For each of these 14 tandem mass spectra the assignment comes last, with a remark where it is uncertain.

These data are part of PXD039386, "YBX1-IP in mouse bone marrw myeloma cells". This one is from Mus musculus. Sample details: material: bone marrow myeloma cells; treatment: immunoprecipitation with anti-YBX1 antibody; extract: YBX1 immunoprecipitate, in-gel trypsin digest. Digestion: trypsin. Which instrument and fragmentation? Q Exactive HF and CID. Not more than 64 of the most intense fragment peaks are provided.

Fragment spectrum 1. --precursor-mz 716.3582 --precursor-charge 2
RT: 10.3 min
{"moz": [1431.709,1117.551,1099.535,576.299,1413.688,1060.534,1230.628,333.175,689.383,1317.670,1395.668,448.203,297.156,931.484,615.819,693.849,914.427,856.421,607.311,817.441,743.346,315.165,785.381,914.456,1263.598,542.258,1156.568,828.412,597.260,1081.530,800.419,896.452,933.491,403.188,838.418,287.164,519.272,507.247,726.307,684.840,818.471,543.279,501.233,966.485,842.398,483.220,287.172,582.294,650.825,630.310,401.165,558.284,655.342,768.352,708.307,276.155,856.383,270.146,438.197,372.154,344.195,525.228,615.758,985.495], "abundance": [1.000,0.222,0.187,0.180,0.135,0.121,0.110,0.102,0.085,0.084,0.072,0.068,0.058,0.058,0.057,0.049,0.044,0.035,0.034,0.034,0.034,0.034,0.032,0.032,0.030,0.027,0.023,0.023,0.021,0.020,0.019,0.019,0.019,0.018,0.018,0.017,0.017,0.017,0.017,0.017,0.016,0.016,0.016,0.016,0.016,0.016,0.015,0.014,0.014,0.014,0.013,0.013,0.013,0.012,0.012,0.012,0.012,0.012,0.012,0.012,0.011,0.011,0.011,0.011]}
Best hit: GGSLGENQIKDE(+57.02)K [60%] or GGSLGENQIKD(+57.02)EK [10%] or GGSLGENQIKDEK(+57.02) [5%]
Localization is not certain.
Fragment matches for the first candidate:
  287.172 a4
  297.156 b4-H2O
  315.165 b4
  333.175 y2
  372.154 int(ENQ)
  448.203 y3
  483.220 b6-H2O
  501.233 b6
  543.279 int(IKDE(+57.02))
  558.284 y4-H2O
  576.299 y4
  597.260 b7-H2O
  607.311 y10-NH3 2+
  615.819 y10 2+
  650.825 y11-NH3 2+
  689.383 y5
  726.307 b8-NH3
  743.346 b8
  800.419 y6-NH3
  817.441 y6
  838.418 b9-H2O
  856.421 b9
  914.456 y7-NH3
  931.484 y7
  966.485 b10-H2O
  1060.534 y8
  1081.530 b11-H2O
  1099.535 b11
  1117.551 y9
  1230.628 y10
  1317.670 y11
  1431.709 p

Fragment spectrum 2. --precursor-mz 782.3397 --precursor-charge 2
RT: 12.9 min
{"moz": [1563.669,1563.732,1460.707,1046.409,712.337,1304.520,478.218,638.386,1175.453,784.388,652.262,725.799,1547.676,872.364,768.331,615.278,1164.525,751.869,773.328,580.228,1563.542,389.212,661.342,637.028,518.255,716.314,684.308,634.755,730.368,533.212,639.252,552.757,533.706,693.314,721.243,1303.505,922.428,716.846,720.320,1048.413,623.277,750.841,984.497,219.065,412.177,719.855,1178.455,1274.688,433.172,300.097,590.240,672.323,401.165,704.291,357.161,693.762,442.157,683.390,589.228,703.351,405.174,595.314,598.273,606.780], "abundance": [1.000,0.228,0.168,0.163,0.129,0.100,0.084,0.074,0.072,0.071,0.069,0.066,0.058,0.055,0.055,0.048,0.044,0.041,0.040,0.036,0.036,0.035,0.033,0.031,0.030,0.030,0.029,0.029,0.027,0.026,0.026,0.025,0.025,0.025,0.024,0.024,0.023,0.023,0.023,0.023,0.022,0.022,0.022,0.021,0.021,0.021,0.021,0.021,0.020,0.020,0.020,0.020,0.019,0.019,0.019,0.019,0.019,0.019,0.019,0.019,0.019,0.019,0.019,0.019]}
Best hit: LFQEC(+71.04)C(+57.02)PHSTDR [90%]
Explained intensity: 51%; Protein: Heterogeneous nuclear ribonucleoprotein K (Hnrnpk, P61979); Position in protein: 180-191
Fragment matches:
  389.212 b3
  405.174 int(FQE)
  478.218 y4
  518.255 b4
  615.278 y5
  652.262 y10 2+
  712.337 y6
  725.799 y11 2+
  773.328 p-H2O 2+
  872.364 y7
  1046.409 y8
  1175.453 y9
  1303.505 y10
  1563.669 p

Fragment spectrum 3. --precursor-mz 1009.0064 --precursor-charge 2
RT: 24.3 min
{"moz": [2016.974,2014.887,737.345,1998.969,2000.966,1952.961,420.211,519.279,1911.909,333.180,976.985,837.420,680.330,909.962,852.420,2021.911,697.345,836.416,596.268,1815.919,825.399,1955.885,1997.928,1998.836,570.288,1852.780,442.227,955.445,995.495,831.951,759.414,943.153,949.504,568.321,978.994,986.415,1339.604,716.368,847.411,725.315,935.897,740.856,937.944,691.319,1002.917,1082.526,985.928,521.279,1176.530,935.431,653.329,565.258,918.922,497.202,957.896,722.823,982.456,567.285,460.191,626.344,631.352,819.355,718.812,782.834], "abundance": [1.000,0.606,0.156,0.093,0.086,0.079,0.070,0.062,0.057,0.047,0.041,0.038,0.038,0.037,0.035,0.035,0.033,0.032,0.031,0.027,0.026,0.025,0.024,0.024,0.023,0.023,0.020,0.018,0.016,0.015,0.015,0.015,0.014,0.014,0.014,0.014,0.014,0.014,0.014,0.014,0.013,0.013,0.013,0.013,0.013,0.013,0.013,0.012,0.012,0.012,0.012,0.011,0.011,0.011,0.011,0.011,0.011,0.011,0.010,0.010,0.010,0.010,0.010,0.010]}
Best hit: EAIQQQQNQLVW(+31.99)VSEGK [90%]
Explained intensity: 15%; Protein: Tight junction protein 1 (Tjp1, P39447); Position in protein: 788-804
Fragment matches:
  333.180 y3
  420.211 y4
  442.227 b4
  519.279 y5
  570.288 b5
  680.330 b6-H2O
  737.345 y6
  836.416 y7
  852.420 y14 2+
  949.504 y8

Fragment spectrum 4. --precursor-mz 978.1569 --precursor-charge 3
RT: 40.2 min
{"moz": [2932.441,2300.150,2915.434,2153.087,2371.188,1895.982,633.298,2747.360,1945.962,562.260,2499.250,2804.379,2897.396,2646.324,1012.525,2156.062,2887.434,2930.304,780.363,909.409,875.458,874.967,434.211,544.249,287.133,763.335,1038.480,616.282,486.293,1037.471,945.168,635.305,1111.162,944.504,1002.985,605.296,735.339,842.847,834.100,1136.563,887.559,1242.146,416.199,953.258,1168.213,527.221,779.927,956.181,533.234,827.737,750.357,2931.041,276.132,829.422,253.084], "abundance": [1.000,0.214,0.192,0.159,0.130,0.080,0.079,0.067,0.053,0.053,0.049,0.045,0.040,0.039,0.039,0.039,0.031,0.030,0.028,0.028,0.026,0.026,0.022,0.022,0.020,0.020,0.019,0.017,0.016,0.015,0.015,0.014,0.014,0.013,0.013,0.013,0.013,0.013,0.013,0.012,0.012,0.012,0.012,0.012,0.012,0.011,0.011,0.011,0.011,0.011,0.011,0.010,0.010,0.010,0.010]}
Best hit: (+57.02)-AGTFQAFEQFGQQLLAHGHYASPEIK [35%]
Fragment matches:
  287.133 b3
  416.199 b4-H2O
  434.211 b4
  486.293 y4
  544.249 b5-H2O
  562.260 b5
  605.296 y11 2+
  616.282 b6-NH3
  633.298 b6
  763.335 b7-NH3
  780.363 b7
  874.967 y16 2+
  909.409 b8
  1012.525 y18 2+
  1037.471 b9
  1038.480 b9 isotope
  1895.982 y17
  2153.087 y19
  2300.150 y20
  2371.188 y21
  2499.250 y22
  2646.324 y23
  2747.360 y24
  2804.379 y25
  2932.441 p

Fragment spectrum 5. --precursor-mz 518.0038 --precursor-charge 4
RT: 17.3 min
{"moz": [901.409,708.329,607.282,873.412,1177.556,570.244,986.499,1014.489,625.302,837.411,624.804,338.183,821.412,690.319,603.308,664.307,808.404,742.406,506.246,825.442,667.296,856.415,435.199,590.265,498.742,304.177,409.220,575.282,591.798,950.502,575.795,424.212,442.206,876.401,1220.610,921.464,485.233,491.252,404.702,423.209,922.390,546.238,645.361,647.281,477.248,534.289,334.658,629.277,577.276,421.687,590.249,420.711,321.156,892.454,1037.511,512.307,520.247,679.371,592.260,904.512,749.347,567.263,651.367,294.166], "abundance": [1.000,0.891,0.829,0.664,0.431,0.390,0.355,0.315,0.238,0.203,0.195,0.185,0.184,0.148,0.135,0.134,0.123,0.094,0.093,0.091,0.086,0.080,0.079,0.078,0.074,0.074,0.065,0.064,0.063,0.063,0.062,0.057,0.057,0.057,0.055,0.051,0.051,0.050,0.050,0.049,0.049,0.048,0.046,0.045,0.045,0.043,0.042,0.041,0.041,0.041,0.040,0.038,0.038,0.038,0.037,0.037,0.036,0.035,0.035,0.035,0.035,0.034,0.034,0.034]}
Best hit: RHEM(+15.99)PPHIYAITDT(-18.01)AYR [40%] or RHEM(+15.99)PPHIYAITD(-18.01)TAYR [30%] or RHEM(+15.99)PPHIYAIT(-18.01)DTAYR [20%]
Localization is not certain.
Protein: Myosin-9 (Myh9, Q8VDD5); Position in protein: 143-159
Fragment matches for the first candidate:
  294.166 b2
  321.156 y2-NH3
  338.183 y2
  409.220 y3
  423.209 b3
  442.206 b7-H2O 2+
  498.742 b8-H2O 2+
  506.246 b4-CH4SO
  570.244 b4
  575.795 y10-H2O 2+
  590.249 y5-NH3
  607.282 y5
  624.804 b10 2+
  625.302 b10 2+ isotope
  667.296 b5
  690.319 y6-H2O
  708.329 y6
  821.412 y7
  837.411 b7-CH4SO
  873.412 a7
  892.454 y8
  901.409 b7
  986.499 a8
  1014.489 b8
  1037.511 y9-H2O
  1177.556 b9

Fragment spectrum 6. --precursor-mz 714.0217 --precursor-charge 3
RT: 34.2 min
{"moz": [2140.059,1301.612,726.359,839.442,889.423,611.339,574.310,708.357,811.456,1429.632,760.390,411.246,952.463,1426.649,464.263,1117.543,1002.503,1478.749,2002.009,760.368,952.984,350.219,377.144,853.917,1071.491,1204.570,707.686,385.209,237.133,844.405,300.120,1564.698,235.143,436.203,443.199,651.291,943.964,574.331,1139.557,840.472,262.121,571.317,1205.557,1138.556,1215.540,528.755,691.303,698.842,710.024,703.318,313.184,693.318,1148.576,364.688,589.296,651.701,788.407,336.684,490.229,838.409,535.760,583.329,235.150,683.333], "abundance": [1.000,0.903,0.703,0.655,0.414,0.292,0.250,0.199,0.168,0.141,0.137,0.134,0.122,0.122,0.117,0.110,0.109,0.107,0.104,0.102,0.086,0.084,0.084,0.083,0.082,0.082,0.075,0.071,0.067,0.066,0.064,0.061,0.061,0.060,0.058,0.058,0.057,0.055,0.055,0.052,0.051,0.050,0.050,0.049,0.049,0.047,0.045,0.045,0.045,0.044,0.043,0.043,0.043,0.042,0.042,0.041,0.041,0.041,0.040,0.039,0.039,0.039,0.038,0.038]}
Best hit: HVINFDLPSDIEE(+57.02)YVHR [70%]
Fragment matches:
  237.133 b2
  262.121 int(NF)
  300.120 int(PSD)
  350.219 b3
  377.144 int(NFD)
  411.246 y3
  436.203 y6-H2O 2+
  464.263 b4
  490.229 int(INFD)
  574.310 y4
  611.339 b5
  698.842 y11-H2O 2+
  726.359 b6
  760.368 y5
  839.442 b7
  889.423 y6
  943.964 y15-NH3 2+
  952.463 y15 2+
  1002.503 y7
  1117.543 y8
  1138.556 b10
  1139.557 b10 isotope
  1204.570 y9
  1301.612 y10
  2140.059 p

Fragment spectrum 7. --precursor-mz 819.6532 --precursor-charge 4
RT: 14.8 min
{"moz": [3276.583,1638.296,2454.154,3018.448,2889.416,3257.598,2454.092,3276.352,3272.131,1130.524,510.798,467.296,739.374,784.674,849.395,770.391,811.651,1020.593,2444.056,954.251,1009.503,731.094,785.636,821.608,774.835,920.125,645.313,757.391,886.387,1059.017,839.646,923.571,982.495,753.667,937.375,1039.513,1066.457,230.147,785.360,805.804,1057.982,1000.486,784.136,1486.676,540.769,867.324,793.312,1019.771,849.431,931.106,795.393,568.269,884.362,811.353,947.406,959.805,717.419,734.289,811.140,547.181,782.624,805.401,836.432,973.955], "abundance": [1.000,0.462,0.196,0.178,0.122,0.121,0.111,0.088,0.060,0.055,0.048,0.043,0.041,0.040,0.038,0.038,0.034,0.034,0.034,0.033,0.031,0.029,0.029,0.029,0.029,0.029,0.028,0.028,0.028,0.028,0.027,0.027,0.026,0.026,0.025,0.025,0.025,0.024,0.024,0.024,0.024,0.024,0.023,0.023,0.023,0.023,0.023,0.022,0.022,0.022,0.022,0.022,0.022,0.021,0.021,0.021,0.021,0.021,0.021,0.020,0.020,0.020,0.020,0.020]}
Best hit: unidentified

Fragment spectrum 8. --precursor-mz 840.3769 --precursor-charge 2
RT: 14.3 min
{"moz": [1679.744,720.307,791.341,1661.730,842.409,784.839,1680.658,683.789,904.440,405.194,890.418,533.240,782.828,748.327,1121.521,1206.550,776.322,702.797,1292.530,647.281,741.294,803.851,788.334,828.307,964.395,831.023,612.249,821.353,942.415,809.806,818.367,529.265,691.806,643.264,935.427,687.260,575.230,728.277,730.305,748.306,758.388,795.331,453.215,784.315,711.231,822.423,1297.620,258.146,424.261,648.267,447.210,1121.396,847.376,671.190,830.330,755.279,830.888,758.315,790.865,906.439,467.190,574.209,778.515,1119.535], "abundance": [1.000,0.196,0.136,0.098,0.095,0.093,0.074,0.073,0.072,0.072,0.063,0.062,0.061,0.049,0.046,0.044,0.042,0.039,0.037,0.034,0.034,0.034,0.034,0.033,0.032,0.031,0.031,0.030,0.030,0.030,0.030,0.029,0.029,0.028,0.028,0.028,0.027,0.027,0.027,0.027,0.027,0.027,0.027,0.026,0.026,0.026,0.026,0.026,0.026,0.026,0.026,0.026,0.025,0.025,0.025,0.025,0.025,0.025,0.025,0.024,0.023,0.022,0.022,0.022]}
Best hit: IAEC(+57.02)SSQLAE(+57.02)EEEK [35%] or IAEC(+57.02)SSQLAEE(+57.02)EEK [35%]
Localization is not certain.
Fragment matches for the first candidate:
  258.146 y2-H2O
  405.194 y3
  648.267 b6
  683.789 y11 2+
  720.307 y5
  748.306 y12 2+
  748.327 a7
  758.315 b7-H2O
  776.322 b7
  791.341 y6
  904.440 y7
  1119.535 y9
  1206.550 y10
  1679.744 p

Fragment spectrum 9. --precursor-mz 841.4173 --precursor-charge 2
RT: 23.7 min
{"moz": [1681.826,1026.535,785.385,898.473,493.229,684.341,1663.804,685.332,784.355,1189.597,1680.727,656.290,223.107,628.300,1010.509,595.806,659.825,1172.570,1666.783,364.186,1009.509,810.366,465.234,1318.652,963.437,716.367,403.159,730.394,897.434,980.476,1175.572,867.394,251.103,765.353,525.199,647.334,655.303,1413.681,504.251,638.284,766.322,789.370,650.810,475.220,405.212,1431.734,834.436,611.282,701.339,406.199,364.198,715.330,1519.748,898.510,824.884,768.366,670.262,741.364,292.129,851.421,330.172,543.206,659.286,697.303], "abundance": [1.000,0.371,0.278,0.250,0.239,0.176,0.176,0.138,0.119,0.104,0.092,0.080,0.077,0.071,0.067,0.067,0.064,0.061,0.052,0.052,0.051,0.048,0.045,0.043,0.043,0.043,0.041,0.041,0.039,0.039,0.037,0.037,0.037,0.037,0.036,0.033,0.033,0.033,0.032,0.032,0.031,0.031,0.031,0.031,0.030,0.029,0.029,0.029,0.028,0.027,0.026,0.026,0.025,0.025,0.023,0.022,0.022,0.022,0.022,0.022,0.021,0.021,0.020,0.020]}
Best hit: SYIEYQLTPT(-18.01)NTNR [75%] or SYIEYQLT(-18.01)PTNTNR [5%] or SYIEYQLTPTNT(-18.01)NR [5%]
Localization is not certain.
Protein: Sorting nexin-9 (Snx9, Q91VH2); Position in protein: 268-281
Fragment matches for the first candidate:
  223.107 a2
  251.103 b2
  292.129 int(YQ)
  364.186 b3
  405.212 int(YQL)
  406.199 int(YIE)
  465.234 a4
  475.220 b4-H2O
  493.229 b4
  504.251 y4
  628.300 a5
  638.284 b5-H2O
  650.810 y11-H2O 2+
  656.290 b5
  659.825 y11 2+
  684.341 y6
  716.367 y12 2+
  768.366 y7-NH3
  784.355 b6
  785.385 y7
  789.370 y13-NH3 2+
  897.434 b7
  898.473 y8
  980.476 b8-H2O
  1009.509 y9-NH3
  1026.535 y9
  1172.570 y10-NH3
  1189.597 y10
  1318.652 y11
  1431.734 y12
  1681.826 p

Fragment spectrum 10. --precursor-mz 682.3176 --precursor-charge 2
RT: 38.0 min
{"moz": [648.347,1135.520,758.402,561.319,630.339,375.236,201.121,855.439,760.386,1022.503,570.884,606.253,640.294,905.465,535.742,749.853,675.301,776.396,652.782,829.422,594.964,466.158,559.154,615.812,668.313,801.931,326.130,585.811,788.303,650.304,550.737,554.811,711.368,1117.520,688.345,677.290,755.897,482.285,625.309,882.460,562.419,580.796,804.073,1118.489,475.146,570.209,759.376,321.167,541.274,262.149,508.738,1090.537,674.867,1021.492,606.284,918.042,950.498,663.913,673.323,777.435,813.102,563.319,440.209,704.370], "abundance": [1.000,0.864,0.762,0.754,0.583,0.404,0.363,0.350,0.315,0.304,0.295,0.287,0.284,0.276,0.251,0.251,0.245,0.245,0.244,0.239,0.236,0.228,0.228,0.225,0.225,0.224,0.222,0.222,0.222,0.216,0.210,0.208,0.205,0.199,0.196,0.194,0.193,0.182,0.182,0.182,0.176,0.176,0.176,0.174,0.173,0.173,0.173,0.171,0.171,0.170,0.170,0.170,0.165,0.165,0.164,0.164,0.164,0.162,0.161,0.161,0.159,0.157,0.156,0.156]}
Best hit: DLDDFQS(-18.01)WLSR [45%] or DLD(-18.01)DFQSWLSR [25%] or DLDD(-18.01)FQSWLSR [10%]
Localization is not certain.
Fragment matches for the first candidate:
  201.121 a2
  262.149 y2
  375.236 y3
  561.319 y4
  630.339 y5
  758.402 y6
  905.465 y7
  1117.520 y9-H2O
  1118.489 y9-NH3
  1135.520 y9

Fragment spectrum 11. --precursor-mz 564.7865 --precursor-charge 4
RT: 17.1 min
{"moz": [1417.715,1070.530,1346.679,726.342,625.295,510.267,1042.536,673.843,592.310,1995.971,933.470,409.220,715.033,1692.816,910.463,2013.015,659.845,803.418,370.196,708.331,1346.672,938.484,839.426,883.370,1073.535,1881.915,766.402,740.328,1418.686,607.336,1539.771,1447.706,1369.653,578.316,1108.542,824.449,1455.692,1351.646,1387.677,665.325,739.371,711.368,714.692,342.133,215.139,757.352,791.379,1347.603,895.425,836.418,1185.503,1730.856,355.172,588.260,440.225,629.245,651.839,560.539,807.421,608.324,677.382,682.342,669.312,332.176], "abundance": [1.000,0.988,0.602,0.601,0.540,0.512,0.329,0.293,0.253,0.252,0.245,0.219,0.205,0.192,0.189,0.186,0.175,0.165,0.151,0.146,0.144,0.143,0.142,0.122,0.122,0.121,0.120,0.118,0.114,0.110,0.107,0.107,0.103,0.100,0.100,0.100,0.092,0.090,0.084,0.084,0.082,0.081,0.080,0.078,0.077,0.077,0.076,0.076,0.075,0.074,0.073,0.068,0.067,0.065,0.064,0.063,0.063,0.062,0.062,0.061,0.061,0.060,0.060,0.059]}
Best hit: KRH(+57.02)EMPPHIYAITDTAYR [25%] or K(+57.02)RHEMPPHIYAITDTAYR [15%] or (+57.02)-KRHEMPPHIYAITDTAYR [15%] or KRHE(+57.02)MPPHIYAITDTAYR [10%]
Localization is not certain.
Fragment matches for the first candidate:
  215.139 int(IT)
  409.220 y3
  510.267 y4
  592.310 b9 2+
  608.324 b4
  625.295 y5
  665.325 b10-NH3 2+
  673.843 b10 2+
  708.331 y6-H2O
  711.368 a5
  726.342 y6
  739.371 b5
  807.421 b13-H2O 2+
  836.418 b6
  839.426 y7
  910.463 y8
  933.470 b7
  1042.536 a8
  1070.530 b8
  1073.535 y9
  1346.679 b10
  1417.715 b11

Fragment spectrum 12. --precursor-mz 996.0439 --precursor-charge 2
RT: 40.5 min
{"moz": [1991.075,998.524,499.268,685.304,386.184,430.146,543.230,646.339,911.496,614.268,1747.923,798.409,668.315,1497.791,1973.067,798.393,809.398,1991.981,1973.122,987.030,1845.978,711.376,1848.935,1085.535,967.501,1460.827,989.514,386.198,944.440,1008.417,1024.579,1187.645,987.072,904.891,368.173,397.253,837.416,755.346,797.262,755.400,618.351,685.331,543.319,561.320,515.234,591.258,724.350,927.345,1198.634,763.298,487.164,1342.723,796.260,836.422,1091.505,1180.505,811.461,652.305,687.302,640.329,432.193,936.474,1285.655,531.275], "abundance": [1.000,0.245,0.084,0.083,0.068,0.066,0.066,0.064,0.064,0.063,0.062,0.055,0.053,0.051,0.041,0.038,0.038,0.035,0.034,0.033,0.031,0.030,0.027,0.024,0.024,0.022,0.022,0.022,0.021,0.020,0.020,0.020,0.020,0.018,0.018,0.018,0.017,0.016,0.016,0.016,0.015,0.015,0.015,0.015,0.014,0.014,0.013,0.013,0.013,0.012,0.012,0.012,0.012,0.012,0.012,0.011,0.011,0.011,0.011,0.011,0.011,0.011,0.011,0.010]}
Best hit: VW(+31.99)NVHSVLNVLHSLVDK [40%]
Fragment matches:
  432.193 b3
  543.319 y5-H2O
  561.320 y5
  668.315 b5
  755.346 b6
  811.461 y7
  967.501 b8
  987.030 p-H2O 2+
  1024.579 y9
  1460.827 y13
  1991.075 p

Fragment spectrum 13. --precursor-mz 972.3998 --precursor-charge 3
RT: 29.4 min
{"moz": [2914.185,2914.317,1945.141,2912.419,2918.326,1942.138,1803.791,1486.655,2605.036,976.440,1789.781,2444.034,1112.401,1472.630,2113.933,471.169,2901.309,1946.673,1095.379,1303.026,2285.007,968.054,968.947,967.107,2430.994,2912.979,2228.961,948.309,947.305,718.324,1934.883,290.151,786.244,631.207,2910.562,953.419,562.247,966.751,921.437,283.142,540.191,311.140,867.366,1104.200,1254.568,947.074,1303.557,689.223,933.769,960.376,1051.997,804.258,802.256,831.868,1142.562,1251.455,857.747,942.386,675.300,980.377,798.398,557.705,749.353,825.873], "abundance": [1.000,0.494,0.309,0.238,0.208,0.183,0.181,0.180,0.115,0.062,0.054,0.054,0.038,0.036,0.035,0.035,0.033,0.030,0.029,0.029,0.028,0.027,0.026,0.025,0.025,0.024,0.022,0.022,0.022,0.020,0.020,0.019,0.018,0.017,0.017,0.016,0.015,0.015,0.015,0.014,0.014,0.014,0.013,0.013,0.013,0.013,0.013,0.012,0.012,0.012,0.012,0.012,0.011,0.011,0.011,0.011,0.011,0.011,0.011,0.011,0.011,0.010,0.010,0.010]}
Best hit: YFC(+57.02)C(+57.02)GNYFPGYPC(+71.04)YGTNFHGTYR [30%]
Fragment matches:
  283.142 a2
  311.140 b2
  471.169 b3
  631.207 b4
  802.256 b6
  947.305 b7-H2O
  948.309 b7-NH3
  1095.379 b8-NH3
  1112.401 b8
  1303.026 y21 2+
  1486.655 y12
  1803.791 y15
  2113.933 y17
  2285.007 y19
  2605.036 y21

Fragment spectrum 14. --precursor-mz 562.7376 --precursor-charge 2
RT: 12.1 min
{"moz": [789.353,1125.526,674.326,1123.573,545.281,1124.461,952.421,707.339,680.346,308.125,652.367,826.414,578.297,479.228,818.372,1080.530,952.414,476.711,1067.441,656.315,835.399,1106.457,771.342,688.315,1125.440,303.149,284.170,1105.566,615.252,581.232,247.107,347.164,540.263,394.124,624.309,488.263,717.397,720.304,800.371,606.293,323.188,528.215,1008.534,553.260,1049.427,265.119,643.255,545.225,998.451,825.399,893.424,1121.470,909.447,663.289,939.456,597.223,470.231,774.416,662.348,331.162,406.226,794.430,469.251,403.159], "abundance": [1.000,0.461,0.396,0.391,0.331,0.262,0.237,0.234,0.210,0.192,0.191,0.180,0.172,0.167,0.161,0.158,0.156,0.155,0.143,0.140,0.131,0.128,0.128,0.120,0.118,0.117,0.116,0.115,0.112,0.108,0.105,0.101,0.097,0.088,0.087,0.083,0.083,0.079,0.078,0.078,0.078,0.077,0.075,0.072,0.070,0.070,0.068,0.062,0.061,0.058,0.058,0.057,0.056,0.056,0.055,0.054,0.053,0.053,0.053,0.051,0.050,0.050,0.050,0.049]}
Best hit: GN(+0.98)YDEGFGHK [90%] or GNYDEGFGHK at M+1 [5%]
Either deamidation, or the instrument picked a heavier isotope.
Explained intensity: 37%
Fragment matches for the first candidate:
  284.170 y2
  308.125 a3
  394.124 int(N(+0.98)YD)
  476.711 y8 2+
  488.263 y4
  545.281 y5
  656.315 y6-H2O
  674.326 y6
  771.342 y7-H2O
  789.353 y7
  952.414 y8
  1049.427 y9-H2O
  1067.441 y9
  1124.461 p